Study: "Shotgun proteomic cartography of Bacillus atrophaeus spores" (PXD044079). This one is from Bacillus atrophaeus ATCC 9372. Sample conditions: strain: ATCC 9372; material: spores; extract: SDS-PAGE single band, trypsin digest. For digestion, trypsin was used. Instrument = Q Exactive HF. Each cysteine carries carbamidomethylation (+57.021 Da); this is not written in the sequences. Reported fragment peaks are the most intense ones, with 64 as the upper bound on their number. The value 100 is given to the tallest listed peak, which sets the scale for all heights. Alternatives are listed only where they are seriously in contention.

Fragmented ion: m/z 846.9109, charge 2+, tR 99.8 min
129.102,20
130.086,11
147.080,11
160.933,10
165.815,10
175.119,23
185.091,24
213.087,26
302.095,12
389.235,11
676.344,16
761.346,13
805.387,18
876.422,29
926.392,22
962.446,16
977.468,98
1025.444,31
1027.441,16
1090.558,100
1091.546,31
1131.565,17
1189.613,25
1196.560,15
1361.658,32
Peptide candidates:
  TTEGDVITAEQMLER (confidence 99%)
Modified residues: none; Monoisotopic mass: 1691.8036 Da; Precursor error: +2.1 ppm; Cleavages seen: 8 of 14; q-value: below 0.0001; Measured neutral mass: 1691.807 Da
Peaks accounted for: 1090.558: y9, 977.468: y8, 1361.658: y12, 876.422: y7, 1189.613: y10, 185.091: b2-H2O, 175.119: y1, 805.387: y6, 676.344: y5